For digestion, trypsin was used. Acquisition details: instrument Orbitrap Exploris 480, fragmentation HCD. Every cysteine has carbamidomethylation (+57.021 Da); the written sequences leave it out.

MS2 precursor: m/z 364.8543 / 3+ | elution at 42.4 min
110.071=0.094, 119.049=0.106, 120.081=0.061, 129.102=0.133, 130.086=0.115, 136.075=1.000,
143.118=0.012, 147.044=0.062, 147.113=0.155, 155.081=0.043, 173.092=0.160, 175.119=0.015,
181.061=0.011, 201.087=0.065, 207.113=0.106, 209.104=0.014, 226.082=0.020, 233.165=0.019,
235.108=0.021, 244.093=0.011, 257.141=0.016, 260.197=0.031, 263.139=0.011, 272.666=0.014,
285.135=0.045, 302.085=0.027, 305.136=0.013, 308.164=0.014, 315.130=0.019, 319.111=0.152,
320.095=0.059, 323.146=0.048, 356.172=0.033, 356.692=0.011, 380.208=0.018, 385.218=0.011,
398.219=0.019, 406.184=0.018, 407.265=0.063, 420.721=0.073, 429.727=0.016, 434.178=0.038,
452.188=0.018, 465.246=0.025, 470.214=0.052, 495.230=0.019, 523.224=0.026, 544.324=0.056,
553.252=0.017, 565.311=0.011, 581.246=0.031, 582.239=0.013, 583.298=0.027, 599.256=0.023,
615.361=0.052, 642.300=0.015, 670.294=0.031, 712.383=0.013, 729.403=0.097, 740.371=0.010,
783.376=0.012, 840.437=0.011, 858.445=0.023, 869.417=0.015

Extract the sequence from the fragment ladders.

The precursor is at m/z 364.8543, its charge is 3+, and its neutral mass is 1091.541 Da.

Start at 19.018 (water plus a proton) and follow the y series from the C-terminus:
y1 147.113: +128.095 = K
y2 260.197: +113.084 = L/I
y3 407.265: +147.068 = F
y4 544.324: +137.059 = H
y5 615.361: +71.037 = A
y6 729.403: +114.042 = N
y7 858.445: +129.042 = E
What remains between the final y ion and the whole peptide (MH+)? 234.10 = a gap (could be A + Y, or F + S, or H + P, in either order)

Combined: <gap 234.10>ENAHFLK. These steps give only the mass of each gap. Leu and Ile weigh the same, so both are written L.

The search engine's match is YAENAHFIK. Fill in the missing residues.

234.10: YA, 234.100 by calculation
The whole peptide comes to 1091.540 Da, against 1091.541 measured.

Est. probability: 99%
Peak assignments:
mz,ion
136.075,immonium Y
173.092,internal AE-CO
147.113,y1
129.102,y1-H2O
130.086,y1-NH3
207.113,a2
729.403,y6
110.071,immonium H
420.721,y7-H2O++
201.087,internal AE
407.265,y3
120.081,immonium F
544.324,y4
470.214,internal NAHF
615.361,y5
323.146,internal NAH
285.135,internal HF
356.172,internal AHF
260.197,y2
465.246,y8++
858.445,y7
235.108,b2
226.082,internal EN-H2O
315.130,internal AEN
398.219,internal HFI
452.188,internal ENAH
257.141,internal HF-CO
429.727,y7++
272.666,y4++
209.104,internal AH
712.383,y6-NH3
244.093,internal EN
356.692,y6-NH3++
840.437,y7-H2O